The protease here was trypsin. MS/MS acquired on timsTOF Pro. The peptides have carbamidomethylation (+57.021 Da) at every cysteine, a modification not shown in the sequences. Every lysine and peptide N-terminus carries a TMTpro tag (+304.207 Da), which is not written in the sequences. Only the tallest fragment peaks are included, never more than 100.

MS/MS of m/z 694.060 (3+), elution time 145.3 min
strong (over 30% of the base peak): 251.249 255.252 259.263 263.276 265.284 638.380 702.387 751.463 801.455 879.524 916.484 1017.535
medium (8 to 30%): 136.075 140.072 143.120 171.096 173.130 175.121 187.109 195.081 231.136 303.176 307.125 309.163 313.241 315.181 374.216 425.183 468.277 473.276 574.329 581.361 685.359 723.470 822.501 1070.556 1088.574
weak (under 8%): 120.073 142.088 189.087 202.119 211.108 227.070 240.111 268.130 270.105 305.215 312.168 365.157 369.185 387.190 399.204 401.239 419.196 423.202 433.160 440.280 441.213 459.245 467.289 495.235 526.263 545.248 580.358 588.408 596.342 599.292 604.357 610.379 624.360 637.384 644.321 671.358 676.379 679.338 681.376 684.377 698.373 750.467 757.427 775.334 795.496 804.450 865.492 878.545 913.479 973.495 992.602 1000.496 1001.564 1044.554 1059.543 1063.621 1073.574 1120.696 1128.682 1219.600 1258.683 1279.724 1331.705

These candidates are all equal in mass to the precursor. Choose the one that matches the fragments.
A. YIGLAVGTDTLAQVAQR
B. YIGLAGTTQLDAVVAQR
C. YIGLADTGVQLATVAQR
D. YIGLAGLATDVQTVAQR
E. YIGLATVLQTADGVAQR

The answer is YIGLAGLATDVQTVAQR, option D. Matching b and y ions: 10 for A, 11 for B, 11 for C, 20 for D and 10 for E.

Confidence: firm
Peak labels: 175.121 y1, 303.176 y2, 374.216 y3, 473.276 y4, 574.329 y5, 702.387 y6, 801.455 y7, 401.239 y7^2, 916.484 y8, 1017.535 y9, 1088.574 y10, 1258.683 y12, 468.277 b1, 581.361 b2, 638.380 b3, 751.463 b4, 822.501 b5, 879.524 b6, 992.602 b7, 1279.724 b10, 684.377 y6-H2O, 685.359 y6-NH3, 1000.496 y9-NH3, 1070.556 y10-H2O, 440.280 a1, 610.379 a3, 723.470 a4, 387.190 ATDV internal, 136.075 immonium Y, 305.215 cleaved tag